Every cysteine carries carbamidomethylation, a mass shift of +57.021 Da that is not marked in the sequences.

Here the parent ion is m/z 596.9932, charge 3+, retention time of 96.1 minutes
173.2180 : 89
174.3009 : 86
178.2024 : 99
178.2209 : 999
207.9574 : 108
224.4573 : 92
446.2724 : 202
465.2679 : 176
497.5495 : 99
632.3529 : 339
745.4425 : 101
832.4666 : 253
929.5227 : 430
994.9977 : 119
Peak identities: y_4 at 446.2724; y_5 +W at 632.3529; y_6 +L at 745.4425; y_7 +S at 832.4666; y_8 +P at 929.5227; y_8^2 at 465.2679
Sequences that fit:
1. ELK(+114.04)DFLPSLWASIR	0.90
Mods: a diglycine remnant of ubiquitin on K3; Molecular formula: C83H129N21O23; Theoretical neutral mass: 1787.9570 Da; Mass error: +0.4 ppm; Matched intensity: 47%; Cleavages seen: 5 of 13; Source protein: MMS19 nucleotide excision repair protein homolog (MMS19, Q96T76); Organism: Homo sapiens; Order not fixed by the main ion series: E1-L6, A11-R14

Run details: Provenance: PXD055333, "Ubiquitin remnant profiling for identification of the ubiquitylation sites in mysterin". The biological source of the sample is Homo sapiens. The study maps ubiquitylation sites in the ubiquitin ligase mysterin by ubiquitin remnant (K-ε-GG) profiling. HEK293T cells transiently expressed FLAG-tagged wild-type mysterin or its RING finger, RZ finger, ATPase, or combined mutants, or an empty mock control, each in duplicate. Sample conditions: strain: HEK293T; material: cells; genotype: mysterin RING finger mutant (H4014N) overexpression; extract: K-ε-GG ubiquitin remnant peptide enrichment. Proteins were digested with trypsin. Mass spectrometer Orbitrap Fusion Lumos, fragmentation HCD.